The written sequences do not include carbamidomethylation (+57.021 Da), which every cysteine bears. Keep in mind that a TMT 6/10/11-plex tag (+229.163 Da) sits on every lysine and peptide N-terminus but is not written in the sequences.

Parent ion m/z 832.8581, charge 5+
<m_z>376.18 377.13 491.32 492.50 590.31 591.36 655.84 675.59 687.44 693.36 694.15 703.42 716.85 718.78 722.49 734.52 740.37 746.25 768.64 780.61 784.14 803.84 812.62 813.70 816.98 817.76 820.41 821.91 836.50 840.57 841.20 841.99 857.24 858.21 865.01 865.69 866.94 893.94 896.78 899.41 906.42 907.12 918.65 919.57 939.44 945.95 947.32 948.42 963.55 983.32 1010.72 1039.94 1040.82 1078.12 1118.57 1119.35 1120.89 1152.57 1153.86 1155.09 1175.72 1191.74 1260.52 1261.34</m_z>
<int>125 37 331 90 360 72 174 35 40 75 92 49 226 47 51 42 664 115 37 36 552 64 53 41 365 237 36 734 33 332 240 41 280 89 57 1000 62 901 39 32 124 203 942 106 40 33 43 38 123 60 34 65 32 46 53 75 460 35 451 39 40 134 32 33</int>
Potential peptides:
1. AAFALGGLGSGFASNREELSALVAPAFAHTSQVLVDK (0.90)
Modified residues: only the fixed ones
Calculated monoisotopic mass: 4159.2472 Da
Explained intensity: 21%
Bond coverage: 5 of 36
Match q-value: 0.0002
Protein: Multifunctional protein CAD (CAD, P27708)
Residues: 556-592
Protein's organism: Homo sapiens
Precursor neutral mass: 4159.254 Da
Order not shown by the fragments: A1-E17, E18-A21, A24-D36
Annotated peaks:
376.18,y1+ +K
857.24,y14++
906.42,y15++ +V
963.55,y16++ +L
918.65,b17++
491.32,y2+ or a3+
590.31,y3+ or b4+
377.13,y1+ iso1

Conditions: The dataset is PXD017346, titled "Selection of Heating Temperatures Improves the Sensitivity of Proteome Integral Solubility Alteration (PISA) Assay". The specimen is from Homo sapiens. The sample: material: cell line lysate. Enzyme used for proteolysis: trypsin. MS instrument: Orbitrap Fusion | fragmentation: CID. Fragments were measured at unit resolution, so match them within 0.5 m/z.